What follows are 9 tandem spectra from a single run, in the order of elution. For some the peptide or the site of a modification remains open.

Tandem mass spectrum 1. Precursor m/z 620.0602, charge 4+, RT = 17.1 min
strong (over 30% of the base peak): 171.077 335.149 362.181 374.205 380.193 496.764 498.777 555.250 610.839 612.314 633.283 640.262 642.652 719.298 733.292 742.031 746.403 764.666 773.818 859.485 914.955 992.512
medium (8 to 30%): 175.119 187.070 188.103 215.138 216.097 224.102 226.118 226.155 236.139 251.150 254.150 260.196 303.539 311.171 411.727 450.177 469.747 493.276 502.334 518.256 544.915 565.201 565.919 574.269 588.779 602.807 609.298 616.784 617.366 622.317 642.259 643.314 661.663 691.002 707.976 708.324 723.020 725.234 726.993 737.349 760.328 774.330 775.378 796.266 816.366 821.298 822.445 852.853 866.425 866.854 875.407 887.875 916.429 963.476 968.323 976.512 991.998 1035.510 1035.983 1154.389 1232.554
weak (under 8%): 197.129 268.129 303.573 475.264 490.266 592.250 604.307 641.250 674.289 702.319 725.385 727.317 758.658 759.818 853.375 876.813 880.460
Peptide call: GPVGPSGPPGKDGTSGHP[Oxidation]GPIGP[Oxidation]P[Oxidation]GPR
Est. probability: 0.35
Close rivals: GPVGPSGPPGKDGTSGHP[Oxidation]GPIGPP[Oxidation]GP[Oxidation]R (0.35)
Same sequence; the site is what is uncertain.
Interpreted peaks (first sequence): y1+ 175.12; a3+ 226.16; b3-H2O+ 236.14; b3+ 254.15; int. P[Oxidation]GP 268.13; b4+ 311.17; y8++ 411.73; y10++ 496.76; b14++ 602.81; y6+ 612.31; y20+++ 642.65; y21+++ 661.66; y23+++ 723.02; y7+ 725.39; y24+++ 742.03; y8+ 822.45; y18++ 866.43; y19++ 914.96; y20++ 963.48; y21++ 992.00; y10+ 992.51; y22++ 1035.51

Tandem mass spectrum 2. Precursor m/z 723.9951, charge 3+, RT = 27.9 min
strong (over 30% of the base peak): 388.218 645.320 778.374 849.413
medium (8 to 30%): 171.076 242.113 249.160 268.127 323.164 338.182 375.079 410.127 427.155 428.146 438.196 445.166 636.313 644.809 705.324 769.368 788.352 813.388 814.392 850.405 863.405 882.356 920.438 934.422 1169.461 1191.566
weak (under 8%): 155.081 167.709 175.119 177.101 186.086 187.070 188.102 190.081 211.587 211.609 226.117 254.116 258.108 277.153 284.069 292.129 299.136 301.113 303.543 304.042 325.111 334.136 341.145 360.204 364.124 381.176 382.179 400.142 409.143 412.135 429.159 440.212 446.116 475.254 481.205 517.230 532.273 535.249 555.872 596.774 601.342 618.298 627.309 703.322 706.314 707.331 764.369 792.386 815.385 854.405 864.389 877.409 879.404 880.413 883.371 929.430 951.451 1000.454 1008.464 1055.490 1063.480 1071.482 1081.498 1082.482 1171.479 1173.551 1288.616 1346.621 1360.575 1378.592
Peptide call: GSDGQP[Oxidation]GPP[Oxidation]GPP[Oxidation]GTAGFP[Oxidation]GSP[Oxidation]GAK
Est. probability: 0.35
Interpreted peaks: int. GP 155.08; int. P[Oxidation]G 171.08; int. GQ 186.09; int. QP[Oxidation] 242.11; int. P[Oxidation]GS 258.11; int. P[Oxidation]GP 268.13; int. GQP[Oxidation] 299.14; int. DGQ 301.11; y7++ 323.16; int. P[Oxidation]GPP[Oxidation] 381.18; y4+ 388.22; b5-H2O+ 427.16; b5-NH3+ 428.15; int. P[Oxidation]GPP[Oxidation]G 438.20; int. PP[Oxidation]GTA 440.21; b5+ 445.17; y5+ 475.25; y6+ 532.27; int. P[Oxidation]GPP[Oxidation]GP 535.25; y7-H2O+ 627.31; y14++ 644.81; y7+ 645.32; y17-H2O++ 769.37; y17++ 778.37; y8+ 792.39; y9+ 849.41; y19-H2O++ 854.41; y19++ 863.41; b10+ 882.36; y10+ 920.44; y13-H2O+ 1173.55; y13+ 1191.57; y14+ 1288.62; b16-H2O+ 1360.58; b16+ 1378.59

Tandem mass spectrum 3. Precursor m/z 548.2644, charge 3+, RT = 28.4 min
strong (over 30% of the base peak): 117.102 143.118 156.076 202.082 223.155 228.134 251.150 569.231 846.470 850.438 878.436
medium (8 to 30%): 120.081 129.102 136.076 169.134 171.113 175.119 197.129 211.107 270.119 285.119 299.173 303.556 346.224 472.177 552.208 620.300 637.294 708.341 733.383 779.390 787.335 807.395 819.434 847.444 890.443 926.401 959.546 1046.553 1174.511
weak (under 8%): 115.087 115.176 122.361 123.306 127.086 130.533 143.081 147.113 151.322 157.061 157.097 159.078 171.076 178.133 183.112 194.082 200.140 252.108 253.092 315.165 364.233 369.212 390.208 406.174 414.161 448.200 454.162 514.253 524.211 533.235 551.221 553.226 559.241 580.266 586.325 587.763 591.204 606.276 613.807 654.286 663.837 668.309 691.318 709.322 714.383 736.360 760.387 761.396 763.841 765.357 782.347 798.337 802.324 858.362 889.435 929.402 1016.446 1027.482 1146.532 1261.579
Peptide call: no reliable match

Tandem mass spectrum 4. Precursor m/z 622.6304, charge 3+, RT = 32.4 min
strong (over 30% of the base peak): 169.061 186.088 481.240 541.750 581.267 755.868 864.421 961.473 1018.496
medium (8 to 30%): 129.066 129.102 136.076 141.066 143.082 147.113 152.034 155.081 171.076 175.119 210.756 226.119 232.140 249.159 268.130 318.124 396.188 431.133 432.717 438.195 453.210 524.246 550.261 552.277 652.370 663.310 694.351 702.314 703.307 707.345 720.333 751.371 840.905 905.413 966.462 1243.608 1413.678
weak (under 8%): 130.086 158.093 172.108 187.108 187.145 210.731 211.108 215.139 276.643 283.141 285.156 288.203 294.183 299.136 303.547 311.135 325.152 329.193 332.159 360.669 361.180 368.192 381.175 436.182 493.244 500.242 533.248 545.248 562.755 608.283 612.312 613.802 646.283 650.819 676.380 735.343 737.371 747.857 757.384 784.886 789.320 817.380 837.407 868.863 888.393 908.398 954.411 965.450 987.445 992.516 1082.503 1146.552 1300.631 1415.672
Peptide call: GQP[Oxidation]GPP[Oxidation]GPQGPP[Oxidation]GIGYEGR
Est. probability: 0.70
Interpreted peaks: imm Y 136.08; int. P[Oxidation]G-CO 143.08; int. GP 155.08; a2+ 158.09; b2-NH3+ 169.06; int. P[Oxidation]G 171.08; y1+ 175.12; b2+ 186.09; int. PP[Oxidation] 211.11; int. PQ 226.12; y2+ 232.14; int. P[Oxidation]GP 268.13; int. GPQ 283.14; b3+ 299.14; int. GPP[Oxidation]G 325.15; y3+ 361.18; int. P[Oxidation]GPP[Oxidation] 381.18; int. QP[Oxidation]GP 396.19; y8++ 432.72; b5-NH3+ 436.18; b5+ 453.21; y9++ 481.24; int. PP[Oxidation]GPQ 493.24; y4+ 524.25; int. PP[Oxidation]GPQG 550.26; y5+ 581.27; y12-NH3++ 613.80; y13++ 650.82; y6+ 694.35; b8-H2O+ 702.31; b8-NH3+ 703.31; y14++ 707.35; b8+ 720.33; y7+ 751.37; y15++ 755.87; y17++ 840.91; y8+ 864.42; b10-NH3+ 888.39; b10+ 905.41; y9+ 961.47; y10+ 1018.50; y11+ 1146.55; y12+ 1243.61; y13+ 1300.63; y14+ 1413.68

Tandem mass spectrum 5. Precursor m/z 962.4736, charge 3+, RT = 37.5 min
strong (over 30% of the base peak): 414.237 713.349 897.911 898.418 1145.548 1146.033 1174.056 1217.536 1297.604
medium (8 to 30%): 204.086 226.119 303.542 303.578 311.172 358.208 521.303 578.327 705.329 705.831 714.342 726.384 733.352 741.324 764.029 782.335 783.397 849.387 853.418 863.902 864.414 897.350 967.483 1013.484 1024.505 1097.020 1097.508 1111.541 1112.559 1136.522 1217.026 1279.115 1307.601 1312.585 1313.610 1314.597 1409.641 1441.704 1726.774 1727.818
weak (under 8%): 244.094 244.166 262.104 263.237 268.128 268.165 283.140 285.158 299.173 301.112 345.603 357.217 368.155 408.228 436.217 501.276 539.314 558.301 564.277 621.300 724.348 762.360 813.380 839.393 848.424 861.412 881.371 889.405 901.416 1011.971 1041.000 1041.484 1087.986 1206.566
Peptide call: unassigned

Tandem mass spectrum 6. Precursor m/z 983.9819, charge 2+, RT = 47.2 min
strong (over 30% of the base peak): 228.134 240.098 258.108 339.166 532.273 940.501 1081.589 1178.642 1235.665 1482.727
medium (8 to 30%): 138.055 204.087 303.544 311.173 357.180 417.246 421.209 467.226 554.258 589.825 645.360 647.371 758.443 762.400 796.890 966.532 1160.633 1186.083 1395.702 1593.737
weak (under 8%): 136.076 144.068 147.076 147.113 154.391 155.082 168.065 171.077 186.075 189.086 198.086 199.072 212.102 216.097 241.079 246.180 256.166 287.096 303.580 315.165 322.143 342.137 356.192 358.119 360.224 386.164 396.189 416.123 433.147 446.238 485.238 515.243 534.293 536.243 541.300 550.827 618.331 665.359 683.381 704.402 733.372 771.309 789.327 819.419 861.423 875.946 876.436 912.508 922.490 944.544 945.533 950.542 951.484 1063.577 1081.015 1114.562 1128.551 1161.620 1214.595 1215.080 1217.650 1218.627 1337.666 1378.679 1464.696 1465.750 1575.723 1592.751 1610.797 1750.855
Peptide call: EQVQSC[Carbamidomethyl]GPPPELLN[Deamidated]GNVK
Est. probability: 0.99
Calculated mass: 1965.9466 Da | Precursor mass error: +1.3 ppm | Explained intensity: 69% | Protein match: Complement factor H (CFH, P08603)
Interpreted peaks: y1+ 147.11; int. GP 155.08; int. QS-H2O 198.09; int. QS 216.10; int. QV 228.13; b2-H2O+ 240.10; b2-NH3+ 241.08; y2+ 246.18; b2+ 258.11; int. VQS 315.17; b3-H2O+ 339.17; int. QVQ 356.19; b3+ 357.18; y3+ 360.22; y4+ 417.25; int. PPPE 421.21; int. QSC[Carbamidomethyl]G 433.15; b4-H2O+ 467.23; b4+ 485.24; y5-NH3+ 515.24; y5+ 532.27; int. PPPEL 534.29; y10++ 541.30; b5-H2O+ 554.26; y11++ 589.83; y12++ 618.33; y6+ 645.36; y7+ 758.44; b7-H2O+ 771.31; b7+ 789.33; y15-H2O++ 796.89; y9-H2O+ 966.53; y10-H2O+ 1063.58; y10+ 1081.59; y11-H2O+ 1160.63; y11-NH3+ 1161.62; y11+ 1178.64; y12-H2O+ 1217.65; y12-NH3+ 1218.63; y12+ 1235.67; y13-NH3+ 1378.68; y13+ 1395.70; y14+ 1482.73; y15+ 1610.80

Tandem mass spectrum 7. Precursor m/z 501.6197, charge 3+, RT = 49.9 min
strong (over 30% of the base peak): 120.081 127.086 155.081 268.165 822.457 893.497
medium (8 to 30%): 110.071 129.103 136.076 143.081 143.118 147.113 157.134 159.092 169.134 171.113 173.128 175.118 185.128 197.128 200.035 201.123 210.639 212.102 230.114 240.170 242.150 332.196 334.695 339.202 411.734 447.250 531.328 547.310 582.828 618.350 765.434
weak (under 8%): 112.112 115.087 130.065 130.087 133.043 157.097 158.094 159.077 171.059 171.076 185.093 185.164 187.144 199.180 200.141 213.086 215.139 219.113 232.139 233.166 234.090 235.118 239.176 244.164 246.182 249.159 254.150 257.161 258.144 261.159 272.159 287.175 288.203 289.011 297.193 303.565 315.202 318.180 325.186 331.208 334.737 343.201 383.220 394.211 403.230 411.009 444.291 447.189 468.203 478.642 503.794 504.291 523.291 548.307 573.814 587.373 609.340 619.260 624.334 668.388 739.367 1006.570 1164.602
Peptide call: [Delta:H(2)C(2)]-AGLAASLAGPHSIVGR
Est. probability: 0.90
Calculated mass: 1501.8365 Da | Precursor mass error: +0.5 ppm | Explained intensity: 65% | Protein match: Extracellular superoxide dismutase [Cu-Zn] (SOD3, P08294)
Interpreted peaks: imm H 110.07; int. AA-CO 115.09; a2+ 127.09; int. VG-CO 129.10; int. AA 143.08; int. GL-CO 143.12; b2+ 155.08; int. VG 157.10; int. LA-CO 157.13; y1-NH3+ 158.09; int. AS 159.08; int. GL 171.11; int. SL-CO 173.13; y1+ 175.12; int. LA 185.13; int. SL 201.12; int. AAS-H2O 212.10; int. AAS 230.11; y2+ 232.14; int. PH 235.12; a3+ 240.17; int. GLA 242.15; int. ASL-H2O 254.15; y5-H2O++ 257.16; b3+ 268.17; int. ASL 272.16; y3+ 331.21; y6++ 334.70; b4+ 339.20; y7++ 383.22; y8++ 411.73; y4+ 444.29; y9++ 447.25; y10++ 503.79; y5+ 531.33; y11++ 547.31; y12-H2O++ 573.81; y12++ 582.83; y13-H2O++ 609.34; y13++ 618.35; y6+ 668.39; y7+ 765.43; y8+ 822.46; y9+ 893.50; y10+ 1006.57

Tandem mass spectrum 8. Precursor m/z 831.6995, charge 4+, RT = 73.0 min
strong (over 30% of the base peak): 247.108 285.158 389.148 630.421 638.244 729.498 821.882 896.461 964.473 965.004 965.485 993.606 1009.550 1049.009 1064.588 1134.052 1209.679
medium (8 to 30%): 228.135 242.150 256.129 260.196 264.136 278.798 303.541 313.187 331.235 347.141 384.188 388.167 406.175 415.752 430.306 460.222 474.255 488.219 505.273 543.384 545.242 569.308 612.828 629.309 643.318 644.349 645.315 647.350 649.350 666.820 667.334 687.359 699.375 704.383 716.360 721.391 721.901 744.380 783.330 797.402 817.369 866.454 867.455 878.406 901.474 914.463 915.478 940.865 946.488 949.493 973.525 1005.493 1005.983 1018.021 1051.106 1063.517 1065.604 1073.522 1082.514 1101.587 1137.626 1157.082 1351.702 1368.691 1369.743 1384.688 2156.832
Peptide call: QYNVGPSVSKYPLRN[Deamidated]LQPASEYTVSLVAIK isolated at M+1
Est. probability: 0.65
Close rivals: QYNVGPSVSKYPLRNLQ[Deamidated]PASEYTVSLVAIK isolated at M+1 (0.15)
Protein match: Fibronectin (FN1, P02751)
Interpreted peaks (first sequence): int. PAS 256.13; y2+ 260.20; a2+ 264.14; y3+ 331.24; int. QPAS 384.19; b3-H2O+ 388.17; b3-NH3+ 389.15; b3+ 406.18; y4+ 430.31; b4-NH3+ 488.22; y5+ 543.38; b5-NH3+ 545.24; y6+ 630.42; b17+++ 649.35; y7+ 729.50; y16++ 867.46; b17-NH3++ 965.00; b17++ 973.53; y9+ 993.61; b21-NH3++ 1157.08; y11+ 1209.68

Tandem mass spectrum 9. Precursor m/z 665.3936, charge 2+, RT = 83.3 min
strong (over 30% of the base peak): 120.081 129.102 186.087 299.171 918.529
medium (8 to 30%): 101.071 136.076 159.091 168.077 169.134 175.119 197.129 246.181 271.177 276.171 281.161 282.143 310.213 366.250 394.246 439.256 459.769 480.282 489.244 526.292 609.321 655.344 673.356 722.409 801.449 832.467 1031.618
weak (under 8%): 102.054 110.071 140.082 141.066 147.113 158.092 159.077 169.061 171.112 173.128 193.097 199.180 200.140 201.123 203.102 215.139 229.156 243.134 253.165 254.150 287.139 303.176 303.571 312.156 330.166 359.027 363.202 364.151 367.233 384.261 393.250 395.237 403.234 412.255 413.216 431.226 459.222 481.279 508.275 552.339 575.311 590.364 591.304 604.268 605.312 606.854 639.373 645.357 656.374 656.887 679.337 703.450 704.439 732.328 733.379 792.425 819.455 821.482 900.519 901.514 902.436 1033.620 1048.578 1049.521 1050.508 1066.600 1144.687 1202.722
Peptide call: QGLLPVLESFKV
Est. probability: 0.99
Calculated mass: 1328.7704 Da | Precursor mass error: +1.7 ppm | Explained intensity: 64% | Protein match: Apolipoprotein A-I (APOA1, P02647)
Interpreted peaks: a1+ 101.07; imm E 102.05; imm F 120.08; a2+ 158.09; b2-H2O+ 168.08; b2-NH3+ 169.06; int. PV-CO 169.13; int. GL 171.11; b2+ 186.09; int. PV 197.13; int. LE-CO 215.14; y2-NH3+ 229.16; int. LE 243.13; y2+ 246.18; a3+ 271.18; int. FK 276.17; b3-H2O+ 281.16; b3-NH3+ 282.14; b3+ 299.17; int. LPV 310.21; int. LES-H2O 312.16; int. LES 330.17; int. SFK 363.20; int. ESF 364.15; a4+ 384.26; y3+ 393.25; b4-H2O+ 394.25; b4+ 412.26; int. PVLE 439.26; y8++ 459.77; y4+ 480.28; b6-H2O+ 590.36; b11++ 606.85; y5+ 609.32; int. PVLESF 673.36; b7-H2O+ 703.45; b7-NH3+ 704.44; y6+ 722.41; y7+ 821.48; y8-H2O+ 900.52; y8+ 918.53; y9+ 1031.62; b10-H2O+ 1066.60

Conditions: Biological source: Homo sapiens. Recorded for this sample: material: aortic valve leaflet; extract: 4 M guanidine hydrochloride extract (core matrisome), deglycosylated. Cleaved with trypsin. The peptide ions were fragmented by HCD; the mass spectrometer was Q Exactive HF.